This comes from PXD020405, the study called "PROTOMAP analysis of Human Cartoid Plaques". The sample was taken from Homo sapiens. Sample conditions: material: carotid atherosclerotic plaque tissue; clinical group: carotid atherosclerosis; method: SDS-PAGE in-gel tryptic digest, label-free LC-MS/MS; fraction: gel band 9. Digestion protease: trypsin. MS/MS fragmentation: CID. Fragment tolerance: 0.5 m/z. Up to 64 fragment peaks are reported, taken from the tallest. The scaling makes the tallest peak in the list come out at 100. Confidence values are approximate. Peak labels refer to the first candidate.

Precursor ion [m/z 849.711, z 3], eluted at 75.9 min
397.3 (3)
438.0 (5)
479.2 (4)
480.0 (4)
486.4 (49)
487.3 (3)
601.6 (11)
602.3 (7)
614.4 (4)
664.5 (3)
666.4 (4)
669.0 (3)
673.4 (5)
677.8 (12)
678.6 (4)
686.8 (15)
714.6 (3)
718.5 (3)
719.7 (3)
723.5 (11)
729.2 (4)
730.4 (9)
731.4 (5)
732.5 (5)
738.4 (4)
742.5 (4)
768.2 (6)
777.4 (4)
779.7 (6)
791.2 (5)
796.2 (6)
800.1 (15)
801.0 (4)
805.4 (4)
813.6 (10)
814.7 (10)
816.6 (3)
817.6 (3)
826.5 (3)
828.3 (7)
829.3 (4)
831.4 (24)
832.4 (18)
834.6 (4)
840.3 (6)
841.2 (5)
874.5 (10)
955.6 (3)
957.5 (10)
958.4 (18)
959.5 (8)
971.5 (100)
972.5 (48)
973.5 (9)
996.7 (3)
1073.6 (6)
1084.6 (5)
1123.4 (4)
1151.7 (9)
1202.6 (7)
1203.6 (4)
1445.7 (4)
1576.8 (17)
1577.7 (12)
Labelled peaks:
y7++	486.4
b10++	601.6
y4	614.4
b12-H2O++	723.5
b6	730.4
b6 isotope	731.4
b12++	732.5
y5	777.4
y6	874.5
b8	958.4
b8 isotope	959.5
y7	971.5
y7 isotope	972.5
b9	1073.6
y8	1084.6
b10	1202.6
b10 isotope	1203.6
b12-H2O	1445.7
b13	1576.8
b13 isotope	1577.7
Putative peptide: RGEQC(cam)VDIDEC(cam)TIPPYC(pam)HQR
Match probability: 70%
Observed mass: 2546.111 Da